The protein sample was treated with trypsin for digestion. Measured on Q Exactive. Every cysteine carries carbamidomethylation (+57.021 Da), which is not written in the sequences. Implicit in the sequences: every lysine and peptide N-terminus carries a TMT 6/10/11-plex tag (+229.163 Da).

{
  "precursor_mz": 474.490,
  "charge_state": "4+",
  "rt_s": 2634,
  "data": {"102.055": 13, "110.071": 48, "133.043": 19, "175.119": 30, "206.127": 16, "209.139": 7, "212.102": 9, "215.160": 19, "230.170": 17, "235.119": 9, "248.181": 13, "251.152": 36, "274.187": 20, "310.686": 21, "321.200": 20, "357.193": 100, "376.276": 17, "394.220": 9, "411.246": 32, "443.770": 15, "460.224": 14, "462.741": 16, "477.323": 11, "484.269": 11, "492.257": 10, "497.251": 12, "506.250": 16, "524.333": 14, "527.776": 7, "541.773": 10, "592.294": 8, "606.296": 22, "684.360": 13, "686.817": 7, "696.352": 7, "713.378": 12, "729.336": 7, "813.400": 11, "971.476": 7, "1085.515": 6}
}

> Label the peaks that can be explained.
175.119  y1 +R
274.187  y2 +V
411.246  y3 +H
206.127  y3(2+)
524.333  y4 +L
684.360  y5 +C
813.400  y6 +E
971.476  y8 +SA
1085.515  y9 +N
251.152  b2(2+) +RD
713.378  b4 +PD
357.193  b4(2+)
462.741  b6(2+) +PN
541.773  b8(2+) +SA
606.296  b9(2+) +E
394.220  y3-NH3
484.269  b2-NH3
696.352  b4-NH3
497.251  b7-H2O(2+)
212.102  PN internal
102.055  immonium E
110.071  immonium H
133.043  immonium C(cam)
230.170  whole tag

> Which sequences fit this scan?
RDPDPNSAECLHVR, probability 0.99

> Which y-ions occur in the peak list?
y1, y2, y3, y4, y5, y6, y8 and y9.

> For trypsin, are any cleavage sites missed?
The number of missed sites is 1: after R1.